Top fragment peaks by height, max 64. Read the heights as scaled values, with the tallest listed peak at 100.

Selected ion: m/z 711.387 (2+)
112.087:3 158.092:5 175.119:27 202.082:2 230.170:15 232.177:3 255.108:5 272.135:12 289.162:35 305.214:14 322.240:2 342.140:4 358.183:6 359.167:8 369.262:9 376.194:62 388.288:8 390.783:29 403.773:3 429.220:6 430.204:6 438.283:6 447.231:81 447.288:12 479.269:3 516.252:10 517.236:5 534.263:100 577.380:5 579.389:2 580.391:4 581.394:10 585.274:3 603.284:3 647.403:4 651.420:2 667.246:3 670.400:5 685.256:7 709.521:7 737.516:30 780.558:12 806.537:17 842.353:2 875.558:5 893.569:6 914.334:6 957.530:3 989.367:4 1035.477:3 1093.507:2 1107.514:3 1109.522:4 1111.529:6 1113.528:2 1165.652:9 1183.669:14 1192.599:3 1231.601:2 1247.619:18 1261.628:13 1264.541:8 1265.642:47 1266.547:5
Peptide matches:
1) (tmtpro)-K(tmtpro)C(triox)SASNR, very likely
Chemical formula: C44[13C]14H102N14[15N]4O20S
Monoisotopic mass: 1420.7590 Da
Matched intensity: 57%
Bonds covered: 6 of 6
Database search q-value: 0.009
Stretches of unproven order: none
Interpreted peaks:
112.087 3 imm. R-NH3
158.092 5 y1-NH3+
175.119 27 y1+
202.082 2 int SN
230.170 15 ?
232.177 3 ?
255.108 5 ?
272.135 12 y2-NH3+
289.162 35 y2+
305.214 14 whole tag
322.240 2 ?
342.140 4 ?
358.183 6 y3-H2O+
359.167 8 y3-NH3+
369.262 9 ?
376.194 62 y3+
388.288 8 ?
390.783 29 ?
403.773 3 ?
429.220 6 y4-H2O+
430.204 6 y4-NH3+
438.283 6 ?
447.231 81 y4+
447.288 12 ?
479.269 3 ?
516.252 10 y5-H2O+
517.236 5 y5-NH3+
534.263 100 y5+
577.380 5 ?
579.389 2 ?
580.391 4 ?
581.394 10 ?
585.274 3 ?
603.284 3 ?
647.403 4 ?
651.420 2 ?
667.246 3 y6-H2O+
670.400 5 ?
685.256 7 y6+
709.521 7 a1+
737.516 30 b1+
780.558 12 ?
806.537 17 ?
842.353 2 ?
875.558 5 ?
893.569 6 ?
914.334 6 ?
957.530 3 b3-H2O+
989.367 4 ?
1035.477 3 ?
1093.507 2 ?
1107.514 3 ?
1109.522 4 ?
1111.529 6 ?
1113.528 2 ?
1165.652 9 ?
1183.669 14 ?
1192.599 3 ?
1231.601 2 ?
1247.619 18 ?
1261.628 13 ?
1264.541 8 ?
1265.642 47 ?
1266.547 5 ?

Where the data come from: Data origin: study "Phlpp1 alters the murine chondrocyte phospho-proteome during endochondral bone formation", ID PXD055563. Taxon: Mus musculus. Proteolytic enzyme: trypsin. Measured on Orbitrap Fusion Lumos.